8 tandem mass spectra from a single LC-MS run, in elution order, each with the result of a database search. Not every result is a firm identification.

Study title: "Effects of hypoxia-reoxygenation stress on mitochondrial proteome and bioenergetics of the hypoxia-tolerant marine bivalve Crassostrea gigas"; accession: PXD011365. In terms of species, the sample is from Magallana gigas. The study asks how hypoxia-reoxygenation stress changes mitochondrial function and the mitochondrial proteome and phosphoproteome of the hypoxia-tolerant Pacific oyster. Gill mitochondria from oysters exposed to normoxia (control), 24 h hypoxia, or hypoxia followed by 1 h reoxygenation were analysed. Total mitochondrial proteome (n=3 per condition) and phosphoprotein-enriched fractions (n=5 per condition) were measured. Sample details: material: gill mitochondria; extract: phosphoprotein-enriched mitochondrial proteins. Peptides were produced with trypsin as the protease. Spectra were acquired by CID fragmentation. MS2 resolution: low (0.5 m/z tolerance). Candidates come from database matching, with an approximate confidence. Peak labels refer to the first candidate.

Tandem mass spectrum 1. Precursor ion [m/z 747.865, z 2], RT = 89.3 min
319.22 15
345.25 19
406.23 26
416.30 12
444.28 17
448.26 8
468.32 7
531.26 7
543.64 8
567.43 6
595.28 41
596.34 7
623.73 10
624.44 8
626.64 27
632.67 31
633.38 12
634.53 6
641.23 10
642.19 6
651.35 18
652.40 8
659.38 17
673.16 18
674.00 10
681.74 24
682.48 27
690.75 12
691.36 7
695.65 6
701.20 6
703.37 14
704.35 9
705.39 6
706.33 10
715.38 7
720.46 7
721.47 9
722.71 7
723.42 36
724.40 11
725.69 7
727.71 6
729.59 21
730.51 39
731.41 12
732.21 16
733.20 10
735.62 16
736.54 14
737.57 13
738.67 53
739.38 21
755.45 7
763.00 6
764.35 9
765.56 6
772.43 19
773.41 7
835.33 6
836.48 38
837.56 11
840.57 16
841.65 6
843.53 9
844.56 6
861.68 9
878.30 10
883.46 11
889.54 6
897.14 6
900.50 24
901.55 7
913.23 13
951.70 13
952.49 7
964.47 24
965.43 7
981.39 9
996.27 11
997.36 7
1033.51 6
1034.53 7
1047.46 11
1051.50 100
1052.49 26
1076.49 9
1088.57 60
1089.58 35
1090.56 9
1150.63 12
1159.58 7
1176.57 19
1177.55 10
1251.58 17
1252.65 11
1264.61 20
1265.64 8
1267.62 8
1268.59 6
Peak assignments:
ion	m/z
y3	319.22
b3	345.25
a4	416.30
b4	444.28
y4	448.26
b5	531.26
y5	595.28
y5 iso1	596.34
y11++	632.67
b6	659.38
y12++	682.48
y6-NH3	706.33
y6	723.42
y6 iso1	724.40
prec-H2O++	738.67
b7-NH3	755.45
b7	772.43
b7 iso1	773.41
y7	836.48
y7 iso1	837.56
b8-NH3	883.46
b8	900.50
b8 iso1	901.55
y8	964.47
y8 iso1	965.43
y9-H2O	1033.51
y9-NH3	1034.53
b9	1047.46
y9	1051.50
y9 iso1	1052.49
y10	1150.63
b10-NH3	1159.58
b10	1176.57
b10 iso1	1177.55
y11	1264.61
y11 iso1	1265.64
Leading candidate: MVNVSQLQFEN(+0.98)GK (probable)
Calculated monoisotopic mass: 1493.7184 Da | Neutral mass: 1493.715 Da

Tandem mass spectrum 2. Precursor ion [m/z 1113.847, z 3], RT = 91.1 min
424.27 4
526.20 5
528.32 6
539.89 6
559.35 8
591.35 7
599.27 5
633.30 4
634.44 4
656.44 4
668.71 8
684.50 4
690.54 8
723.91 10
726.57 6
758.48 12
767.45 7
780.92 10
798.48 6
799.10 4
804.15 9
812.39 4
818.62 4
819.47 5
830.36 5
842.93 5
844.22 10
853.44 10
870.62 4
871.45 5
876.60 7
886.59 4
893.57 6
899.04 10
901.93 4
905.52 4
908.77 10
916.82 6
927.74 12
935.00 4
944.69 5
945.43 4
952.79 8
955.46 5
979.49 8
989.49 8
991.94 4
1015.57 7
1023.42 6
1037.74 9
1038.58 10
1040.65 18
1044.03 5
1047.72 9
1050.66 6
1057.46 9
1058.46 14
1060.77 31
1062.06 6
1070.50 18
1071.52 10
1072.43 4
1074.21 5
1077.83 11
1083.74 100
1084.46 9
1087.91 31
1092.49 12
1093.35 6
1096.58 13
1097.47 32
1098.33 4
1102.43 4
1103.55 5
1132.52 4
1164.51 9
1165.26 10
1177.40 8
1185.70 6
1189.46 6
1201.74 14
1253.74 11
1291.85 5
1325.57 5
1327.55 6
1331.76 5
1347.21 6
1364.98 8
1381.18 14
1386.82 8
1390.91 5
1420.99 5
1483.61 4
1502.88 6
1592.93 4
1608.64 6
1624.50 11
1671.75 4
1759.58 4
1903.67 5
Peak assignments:
ion	m/z
b7	819.47
y14++	844.22
y15++	908.77
y17++	1060.77
y9	1077.83
b18++	1087.91
y10	1164.51
y11	1327.55
Leading candidate: DGDSWEESVVDRFEQMTYSAMWKVLMAK selected as M+1 (uncertain); or DKELYNHQHQHVHSTGTHTGGDPHPTDHR selected as M+1 (outside chance)
The evidence is split between these peptides.
Neutral mass: 3338.519 Da (M+1 peak)

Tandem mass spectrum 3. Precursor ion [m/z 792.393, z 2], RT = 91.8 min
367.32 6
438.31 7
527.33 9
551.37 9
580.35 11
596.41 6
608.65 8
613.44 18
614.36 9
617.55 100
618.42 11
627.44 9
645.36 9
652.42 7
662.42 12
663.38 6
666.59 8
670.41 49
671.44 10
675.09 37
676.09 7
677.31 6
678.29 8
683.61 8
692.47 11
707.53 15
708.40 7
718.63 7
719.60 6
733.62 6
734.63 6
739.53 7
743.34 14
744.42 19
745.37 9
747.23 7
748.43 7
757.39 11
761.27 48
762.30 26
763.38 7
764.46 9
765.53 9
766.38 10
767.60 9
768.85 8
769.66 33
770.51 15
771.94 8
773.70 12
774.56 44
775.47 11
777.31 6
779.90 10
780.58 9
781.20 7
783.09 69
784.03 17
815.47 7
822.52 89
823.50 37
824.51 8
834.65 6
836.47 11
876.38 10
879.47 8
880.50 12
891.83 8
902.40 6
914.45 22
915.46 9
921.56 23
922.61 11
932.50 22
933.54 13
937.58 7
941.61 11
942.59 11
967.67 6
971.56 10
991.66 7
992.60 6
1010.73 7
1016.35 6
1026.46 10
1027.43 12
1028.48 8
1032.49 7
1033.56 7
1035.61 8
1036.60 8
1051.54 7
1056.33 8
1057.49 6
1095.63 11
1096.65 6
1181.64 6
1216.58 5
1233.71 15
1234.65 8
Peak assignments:
ion	m/z
y3	367.32
y4	438.31
y5	551.37
y12++	617.55
b6-H2O	645.36
y13++	675.09
y7	707.53
y7 iso1	708.40
b7-H2O	744.42
b7-H2O iso1	745.37
prec-H2O++	783.09
b8	876.38
b10	1032.49
y10	1035.61
y12	1233.71
y12 iso1	1234.65
Leading candidate: FSDPTDVNGVLAGYK selected as M+1 (secure)
Calculated monoisotopic mass: 1581.7675 Da | Neutral mass: 1582.771 Da (M+1 peak)

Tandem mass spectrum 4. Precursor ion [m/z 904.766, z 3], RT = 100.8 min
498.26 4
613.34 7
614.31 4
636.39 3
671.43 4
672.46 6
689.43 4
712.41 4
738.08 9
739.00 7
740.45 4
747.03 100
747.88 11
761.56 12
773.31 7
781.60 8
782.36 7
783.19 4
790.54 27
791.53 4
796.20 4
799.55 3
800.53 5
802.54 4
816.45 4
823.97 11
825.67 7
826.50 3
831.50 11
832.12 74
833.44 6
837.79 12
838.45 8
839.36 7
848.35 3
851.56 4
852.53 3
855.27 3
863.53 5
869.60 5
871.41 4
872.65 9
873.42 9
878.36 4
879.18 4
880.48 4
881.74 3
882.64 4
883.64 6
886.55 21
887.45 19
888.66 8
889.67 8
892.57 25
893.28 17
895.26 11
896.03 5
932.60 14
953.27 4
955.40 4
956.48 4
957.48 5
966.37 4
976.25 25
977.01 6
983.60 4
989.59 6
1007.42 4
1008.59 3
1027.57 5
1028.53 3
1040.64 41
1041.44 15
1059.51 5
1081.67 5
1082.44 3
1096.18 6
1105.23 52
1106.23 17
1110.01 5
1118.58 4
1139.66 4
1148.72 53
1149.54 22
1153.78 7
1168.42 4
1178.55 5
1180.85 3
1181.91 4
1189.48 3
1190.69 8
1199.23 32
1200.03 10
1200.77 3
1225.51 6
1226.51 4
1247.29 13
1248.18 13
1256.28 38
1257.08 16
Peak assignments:
ion	m/z
b7	761.56
y7	790.54
y7 iso1	791.53
y15++	838.45
b8	848.35
y17++	932.60
y18++	976.25
y19++	1040.64
y20++	1105.23
y21++	1148.72
y22++	1199.23
y23++	1256.28
Leading candidate: SLNTSEESSTIEEASLNELRESSAK selected as M+1 (secure)
Calculated monoisotopic mass: 2710.2781 Da | Neutral mass: 2711.276 Da (M+1 peak)

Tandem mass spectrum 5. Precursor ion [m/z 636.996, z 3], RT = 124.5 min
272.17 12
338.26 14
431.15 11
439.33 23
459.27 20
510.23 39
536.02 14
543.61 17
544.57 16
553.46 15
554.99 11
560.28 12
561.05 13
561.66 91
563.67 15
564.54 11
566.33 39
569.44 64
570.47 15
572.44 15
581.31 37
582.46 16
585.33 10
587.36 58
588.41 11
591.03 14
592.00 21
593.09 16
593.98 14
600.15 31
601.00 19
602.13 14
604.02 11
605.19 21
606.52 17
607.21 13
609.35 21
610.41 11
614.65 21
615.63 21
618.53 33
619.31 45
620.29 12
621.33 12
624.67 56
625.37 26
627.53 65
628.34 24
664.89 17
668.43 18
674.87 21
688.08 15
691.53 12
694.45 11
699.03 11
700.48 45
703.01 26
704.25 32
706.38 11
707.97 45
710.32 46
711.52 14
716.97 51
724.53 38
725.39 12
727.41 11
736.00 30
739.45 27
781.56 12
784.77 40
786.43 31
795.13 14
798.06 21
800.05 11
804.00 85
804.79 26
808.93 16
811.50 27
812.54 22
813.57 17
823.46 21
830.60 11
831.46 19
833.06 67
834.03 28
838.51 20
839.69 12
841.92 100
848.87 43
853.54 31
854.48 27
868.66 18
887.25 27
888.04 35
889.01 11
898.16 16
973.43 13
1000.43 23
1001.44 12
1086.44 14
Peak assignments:
ion	m/z
y2	338.26
y3	439.33
y4	510.23
y5	581.31
y5 iso1	582.46
b11++	600.15
b12++	664.89
b13++	700.48
b6	706.38
y6	710.32
y13++	716.97
b14++	736.00
b15++	786.43
y15++	808.93
y7	823.46
b9	973.43
b10	1086.44
Leading candidate: EYALNN(+0.98)GPILIEAATYR (probable); or EYALN(+0.98)NGPILIEAATYR (outside chance)
These differ only in where the modification sits.
Calculated monoisotopic mass: 1907.9629 Da | Neutral mass: 1907.966 Da

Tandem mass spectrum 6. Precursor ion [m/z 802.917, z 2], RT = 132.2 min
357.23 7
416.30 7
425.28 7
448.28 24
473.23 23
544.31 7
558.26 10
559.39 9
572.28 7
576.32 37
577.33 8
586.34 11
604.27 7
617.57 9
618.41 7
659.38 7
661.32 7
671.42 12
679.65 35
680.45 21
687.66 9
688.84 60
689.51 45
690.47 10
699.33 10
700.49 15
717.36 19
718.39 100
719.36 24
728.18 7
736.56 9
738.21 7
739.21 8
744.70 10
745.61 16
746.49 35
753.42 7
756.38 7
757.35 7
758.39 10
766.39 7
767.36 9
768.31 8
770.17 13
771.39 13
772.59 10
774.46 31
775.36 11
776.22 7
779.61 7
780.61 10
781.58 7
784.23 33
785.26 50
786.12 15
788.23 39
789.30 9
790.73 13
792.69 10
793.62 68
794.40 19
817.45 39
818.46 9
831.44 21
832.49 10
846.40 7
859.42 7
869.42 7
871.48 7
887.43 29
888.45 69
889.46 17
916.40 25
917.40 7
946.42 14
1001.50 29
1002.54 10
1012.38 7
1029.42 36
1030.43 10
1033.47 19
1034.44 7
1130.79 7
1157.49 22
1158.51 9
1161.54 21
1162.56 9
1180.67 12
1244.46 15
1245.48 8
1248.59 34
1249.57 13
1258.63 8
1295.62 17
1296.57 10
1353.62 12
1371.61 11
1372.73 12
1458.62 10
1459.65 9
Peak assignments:
ion	m/z
b3	357.23
a4	416.30
y4	448.28
y5-H2O	558.26
y10-H2O++	572.28
y5	576.32
y5 iso1	577.33
b5	604.27
y12++	688.84
b6-H2O	699.33
b6	717.36
y13++	745.61
b7	788.23
b7 iso1	789.30
prec-H2O++	793.62
y7	817.45
y7 iso1	818.46
y8-NH3	871.48
y8	888.45
y8 iso1	889.46
b8	916.40
b8 iso1	917.40
y9	1001.50
y9 iso1	1002.54
b9-NH3	1012.38
b9	1029.42
b9 iso1	1030.43
b10	1157.49
b10 iso1	1158.51
y10	1161.54
y10 iso1	1162.56
y11	1248.59
y11 iso1	1249.57
b11	1258.63
b12-H2O	1353.62
b12	1371.61
b13	1458.62
b13 iso1	1459.65
Leading candidate: N(+0.98)IQSC(+57.02)LAQLQTLSK (secure)
Calculated monoisotopic mass: 1603.8240 Da | Neutral mass: 1603.819 Da

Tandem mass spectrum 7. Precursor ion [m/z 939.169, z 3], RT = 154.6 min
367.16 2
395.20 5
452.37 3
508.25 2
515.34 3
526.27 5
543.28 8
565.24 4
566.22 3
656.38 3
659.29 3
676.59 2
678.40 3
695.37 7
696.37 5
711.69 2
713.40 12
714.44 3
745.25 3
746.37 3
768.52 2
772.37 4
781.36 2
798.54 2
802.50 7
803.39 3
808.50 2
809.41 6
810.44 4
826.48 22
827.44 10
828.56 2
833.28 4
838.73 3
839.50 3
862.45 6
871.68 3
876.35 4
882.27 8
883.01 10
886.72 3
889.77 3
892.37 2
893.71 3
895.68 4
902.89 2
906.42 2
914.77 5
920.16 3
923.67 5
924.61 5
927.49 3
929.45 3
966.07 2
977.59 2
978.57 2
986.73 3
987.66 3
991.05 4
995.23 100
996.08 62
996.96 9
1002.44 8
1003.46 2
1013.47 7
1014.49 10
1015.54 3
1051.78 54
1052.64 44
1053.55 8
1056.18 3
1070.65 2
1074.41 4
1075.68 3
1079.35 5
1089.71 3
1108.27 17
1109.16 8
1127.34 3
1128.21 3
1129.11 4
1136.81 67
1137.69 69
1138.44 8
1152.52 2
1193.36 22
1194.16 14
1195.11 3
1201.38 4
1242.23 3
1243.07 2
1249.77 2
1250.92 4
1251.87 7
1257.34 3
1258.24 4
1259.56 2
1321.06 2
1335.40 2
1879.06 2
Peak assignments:
ion	m/z
a5	515.34
b5-NH3	526.27
b5	543.28
b7-H2O	695.37
b7	713.40
b7 iso1	714.44
y7	802.50
y7 iso1	803.39
b8-H2O	808.50
b8-NH3	809.41
b8-NH3 iso1	810.44
b8	826.48
b8 iso1	827.44
y18++	995.23
y9	1014.49
y9 iso1	1015.54
y19++	1051.78
y20++	1108.27
y21++	1136.81
y22++	1193.36
b24++	1242.23
Leading candidate: GIMQLGLLNPEQVASLHPN(+0.98)GPLTTWK (favoured); or GIMQLGLLNPEQVASLHPNGPLTTWK selected as M+1 (outside chance)
The extra dalton could be deamidation or an isotope peak.
Neutral mass: 2814.485 Da

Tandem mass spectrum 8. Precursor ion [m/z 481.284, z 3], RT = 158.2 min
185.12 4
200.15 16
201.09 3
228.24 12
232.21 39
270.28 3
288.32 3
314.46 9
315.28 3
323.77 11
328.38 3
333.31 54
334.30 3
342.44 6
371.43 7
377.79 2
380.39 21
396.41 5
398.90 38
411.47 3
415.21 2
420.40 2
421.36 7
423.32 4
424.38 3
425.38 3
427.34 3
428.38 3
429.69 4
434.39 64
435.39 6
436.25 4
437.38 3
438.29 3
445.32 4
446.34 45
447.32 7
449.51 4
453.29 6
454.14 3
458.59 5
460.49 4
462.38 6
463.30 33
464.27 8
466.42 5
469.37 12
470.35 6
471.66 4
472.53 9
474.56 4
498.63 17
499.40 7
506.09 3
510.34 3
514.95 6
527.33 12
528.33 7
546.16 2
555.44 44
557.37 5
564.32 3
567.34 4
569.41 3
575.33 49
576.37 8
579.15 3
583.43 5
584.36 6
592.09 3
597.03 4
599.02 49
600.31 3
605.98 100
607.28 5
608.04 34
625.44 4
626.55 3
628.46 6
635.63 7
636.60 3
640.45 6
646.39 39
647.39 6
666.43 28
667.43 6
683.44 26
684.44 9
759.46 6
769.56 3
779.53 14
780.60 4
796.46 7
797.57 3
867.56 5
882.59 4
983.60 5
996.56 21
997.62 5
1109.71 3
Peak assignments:
ion	m/z
a2	200.15
b2	228.24
y2	232.21
y6++	323.77
y3	333.31
y7++	380.39
b8++	398.90
b9++	434.39
y4	446.34
y4 iso1	447.32
b10++	498.63
b5	527.33
b11++	555.44
y5-H2O	557.37
y5	575.33
y5 iso1	576.37
b6	584.36
y12-H2O++	599.02
b12++	605.98
y12++	608.04
y6	646.39
y6 iso1	647.39
b7	683.44
b7 iso1	684.44
y7	759.46
b8	796.46
b8 iso1	797.57
b9	867.56
b10	996.56
b10 iso1	997.62
b11	1109.71
Leading candidate: (+57.02)-GISVLGVLAELTGR (uncertain)
Neutral mass: 1440.830 Da